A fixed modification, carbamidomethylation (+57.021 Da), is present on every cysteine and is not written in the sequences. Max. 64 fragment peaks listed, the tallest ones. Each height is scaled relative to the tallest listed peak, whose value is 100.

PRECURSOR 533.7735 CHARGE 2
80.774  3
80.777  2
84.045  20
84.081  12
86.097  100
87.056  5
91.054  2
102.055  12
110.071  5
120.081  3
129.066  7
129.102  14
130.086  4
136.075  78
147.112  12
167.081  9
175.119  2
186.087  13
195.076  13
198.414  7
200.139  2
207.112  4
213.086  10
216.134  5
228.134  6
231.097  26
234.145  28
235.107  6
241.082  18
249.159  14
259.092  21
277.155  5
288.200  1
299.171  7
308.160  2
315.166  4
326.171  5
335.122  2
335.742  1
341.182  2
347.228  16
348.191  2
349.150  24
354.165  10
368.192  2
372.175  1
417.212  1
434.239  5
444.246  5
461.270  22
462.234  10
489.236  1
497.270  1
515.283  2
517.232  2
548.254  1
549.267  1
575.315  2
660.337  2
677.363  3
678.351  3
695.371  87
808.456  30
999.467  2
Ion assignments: {"imm. L/I": 86.097, "y(6)": 695.371, "imm. Y": 136.075, "y(7)": 808.456, "y(2)": 234.145, "a(2)": 231.097, "int YAN": 349.150, "y(4)": 461.270, "b(2)": 259.092, "imm. E-18": 84.045, "b(2)-18": 241.082, "y(3)": 347.228, "int LY-28": 249.159, "y(1)-18": 129.102, "int AN": 186.087, "imm. K-17": 84.081, "a(1)": 102.055, "y(1)": 147.112, "b(3)-18": 354.165, "int LYAN": 462.234, "int ANL": 299.171, "int YA": 235.107, "int NL": 228.134, "y(4)-17": 444.246, "y(2)-18": 216.134, "imm. N": 87.056, "int LY": 277.155, "int NLS": 315.166, "int YA-28": 207.112, "y(1)-17": 130.086, "y(6)-17": 678.351, "y(6)-18": 677.363, "int NL-28": 200.139, "y(6)^2": 348.191, "b(4)-18": 517.232, "y(5)-17": 515.283, "b(3)": 372.175}
Call: EELYANLSK
Chance of being right: 0.99
Competing matches: n/a
Mods: none
Calculated monoisotopic mass: 1065.5342 Da
Mass error: -1.7 ppm
Share of listed intensity explained: 87%
From protein: Spectrin alpha chain (A0A5K4F8H0)
Taxon: Schistosoma mansoni
Measured neutral mass: 1065.532 Da

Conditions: The sample analysed here came from Schistosoma mansoni. Sample details: material: esophageal fragment of adult worm; time: adult, 45 days after mouse infection. Enzyme: trypsin. Measured on Q Exactive HF.